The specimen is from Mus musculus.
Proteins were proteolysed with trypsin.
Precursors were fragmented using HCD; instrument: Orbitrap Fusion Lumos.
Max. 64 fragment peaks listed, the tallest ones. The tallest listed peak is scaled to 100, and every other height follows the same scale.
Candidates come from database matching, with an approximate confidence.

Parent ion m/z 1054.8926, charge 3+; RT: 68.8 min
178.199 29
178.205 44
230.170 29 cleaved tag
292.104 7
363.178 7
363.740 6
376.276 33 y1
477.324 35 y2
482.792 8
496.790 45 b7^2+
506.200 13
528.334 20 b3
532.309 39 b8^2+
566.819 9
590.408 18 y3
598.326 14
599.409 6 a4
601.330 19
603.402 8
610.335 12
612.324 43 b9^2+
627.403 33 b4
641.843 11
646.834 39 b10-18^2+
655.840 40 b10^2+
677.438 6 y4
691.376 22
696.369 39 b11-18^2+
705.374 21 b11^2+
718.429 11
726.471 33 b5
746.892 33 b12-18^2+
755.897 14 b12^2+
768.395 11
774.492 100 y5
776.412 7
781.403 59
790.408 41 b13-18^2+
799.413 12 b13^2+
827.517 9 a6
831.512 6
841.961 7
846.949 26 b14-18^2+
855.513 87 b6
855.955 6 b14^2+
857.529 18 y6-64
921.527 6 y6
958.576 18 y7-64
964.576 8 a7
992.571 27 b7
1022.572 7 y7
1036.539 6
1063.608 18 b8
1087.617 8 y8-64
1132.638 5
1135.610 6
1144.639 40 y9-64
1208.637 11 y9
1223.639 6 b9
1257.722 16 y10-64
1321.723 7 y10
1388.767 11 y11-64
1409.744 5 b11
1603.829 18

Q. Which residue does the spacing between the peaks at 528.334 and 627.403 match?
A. The match is valine (V): gap 99.069, residue mass 99.068.

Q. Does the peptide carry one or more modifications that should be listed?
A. Yes. Mods: a TMT 6/10/11-plex tag on the N-terminus, carbamidomethylation on C9, oxidation on M20 and a TMT 6/10/11-plex tag on K25.

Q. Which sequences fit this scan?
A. [+229.1629]-GLQVVEHAC[+57.0215]SVTSLMLGETM[+15.9949]PSITK[+229.1629]
P(correct): 99%

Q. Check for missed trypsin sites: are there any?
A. No missed sites.

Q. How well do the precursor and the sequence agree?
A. Error in ppm: +0.6 (calculated m/z 1054.8920).